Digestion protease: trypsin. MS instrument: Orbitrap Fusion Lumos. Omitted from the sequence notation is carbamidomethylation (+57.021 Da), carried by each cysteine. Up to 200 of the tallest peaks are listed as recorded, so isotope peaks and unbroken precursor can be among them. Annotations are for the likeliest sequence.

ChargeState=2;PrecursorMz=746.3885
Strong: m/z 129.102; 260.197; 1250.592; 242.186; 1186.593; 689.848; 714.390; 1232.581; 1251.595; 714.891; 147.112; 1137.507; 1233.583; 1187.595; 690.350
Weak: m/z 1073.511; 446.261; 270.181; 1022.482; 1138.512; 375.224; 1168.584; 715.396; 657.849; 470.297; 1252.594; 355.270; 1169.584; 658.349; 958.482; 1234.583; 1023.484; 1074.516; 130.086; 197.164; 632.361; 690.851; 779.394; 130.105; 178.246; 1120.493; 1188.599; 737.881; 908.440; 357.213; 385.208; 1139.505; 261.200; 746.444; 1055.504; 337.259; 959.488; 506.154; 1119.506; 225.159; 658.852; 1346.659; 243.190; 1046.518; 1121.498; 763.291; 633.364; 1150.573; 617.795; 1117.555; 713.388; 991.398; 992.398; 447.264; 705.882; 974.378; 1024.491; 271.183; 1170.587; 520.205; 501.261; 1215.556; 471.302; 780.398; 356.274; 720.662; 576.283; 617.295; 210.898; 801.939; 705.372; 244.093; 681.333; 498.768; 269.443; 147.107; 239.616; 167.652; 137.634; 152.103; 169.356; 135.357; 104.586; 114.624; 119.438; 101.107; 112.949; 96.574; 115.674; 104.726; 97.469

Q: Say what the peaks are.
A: 147.112: y1 +K, 260.197: y2 +L, 375.224: y3 +D, 446.261: y4 +A, 632.361: y6 +SV, 779.394: y7 +M(+15.99), 908.440: y8 +E, 1022.482: y9 +N, 1137.507: y10 +D, 1250.592: y11 +L, 689.848: y12++ +K, 242.186: b2 +IK, 355.270: b3 +L, 470.297: b4 +D, 713.388: b6 +NE, 1046.518: b9 +M(+15.99)SV, 1117.555: b10 +A, 1232.581: b11 +D, 129.102: y1-H2O, 130.086: y1-NH3, 357.213: y3-H2O, 715.396: y7-CH4SO, 958.482: y9-CH4SO, 1073.511: y10-CH4SO, 1119.506: y10-H2O, 1186.593: y11-CH4SO, 657.849: y12-CH4SO++, 681.333: y12-NH3++, 225.159: b2-NH3, 337.259: b3-H2O, 1168.584: b11-CH4SO, 1215.556: b11-NH3, 714.390: precursor-CH4SO++, 737.881: precursor-NH3++, 244.093: internal NE, 506.154: internal DNEM(+15.99), 101.107: K immonium, 130.105: y1-H2O iso1, 243.190: b2 iso1, 261.200: y2 iso1, 356.274: b3 iso1, 447.264: y4 iso1, 471.302: b4 iso1, 633.364: y6 iso1, 658.349: y12-CH4SO++ iso1, 658.852: y12-CH4SO++ iso2, 690.350: y12++ iso1, 690.851: y12++ iso2, 714.891: precursor-CH4SO++ iso1, 780.398: y7 iso1, 959.488: y9-CH4SO iso1, 1023.484: y9 iso1, 1024.491: y9 iso2, 1074.516: y10-CH4SO iso1, 1138.512: y10 iso1, 1139.505: y10 iso2, 1169.584: b11-CH4SO iso1, 1170.587: b11-CH4SO iso2, 1187.595: y11-CH4SO iso1, 1188.599: y11-CH4SO iso2, 1233.583: b11 iso1, 1234.583: b11 iso2, 1251.595: y11 iso1, 1252.594: y11 iso2

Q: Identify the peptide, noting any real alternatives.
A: IKLDNEM(+15.99)SVADLK
Assignment confidence: 0.99